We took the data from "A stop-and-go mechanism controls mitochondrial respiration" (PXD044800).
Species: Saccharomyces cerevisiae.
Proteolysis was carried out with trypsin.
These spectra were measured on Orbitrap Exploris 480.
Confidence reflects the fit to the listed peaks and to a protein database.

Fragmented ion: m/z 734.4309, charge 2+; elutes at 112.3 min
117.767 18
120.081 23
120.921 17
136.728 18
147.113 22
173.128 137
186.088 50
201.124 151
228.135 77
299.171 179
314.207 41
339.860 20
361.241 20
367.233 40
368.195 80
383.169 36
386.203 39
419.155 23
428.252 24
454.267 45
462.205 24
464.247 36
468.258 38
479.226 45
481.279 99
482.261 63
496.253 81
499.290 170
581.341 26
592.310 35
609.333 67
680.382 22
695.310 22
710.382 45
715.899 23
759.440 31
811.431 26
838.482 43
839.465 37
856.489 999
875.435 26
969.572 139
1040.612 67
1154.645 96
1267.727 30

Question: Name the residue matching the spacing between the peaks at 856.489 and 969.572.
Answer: The two peaks differ by 113.083; this matches leucine or isoleucine (L/I), residue mass 113.084.

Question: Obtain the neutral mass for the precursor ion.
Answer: It comes to 1466.847 Da, via (m/z − 1.00728) × 2.

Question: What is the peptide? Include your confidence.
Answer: SIINAIPGNNILTK (confident, 99%)

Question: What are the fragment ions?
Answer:
- 147.11: y1+
- 173.13: a2+
- 186.09: int. NA
- 201.12: b2+
- 228.14: int. IN
- 299.17: int. INA
- 314.21: b3+
- 361.24: y3+
- 383.17: int. PGNN
- 428.25: b4+
- 481.28: b5-H2O+
- 482.26: b5-NH3+
- 496.25: int. PGNNI
- 499.29: b5+
- 609.33: int. PGNNIL
- 759.44: y7+
- 838.48: y8-H2O+
- 839.47: y8-NH3+
- 856.49: y8+
- 969.57: y9+
- 1040.61: y10+
- 1154.65: y11+
- 1267.73: y12+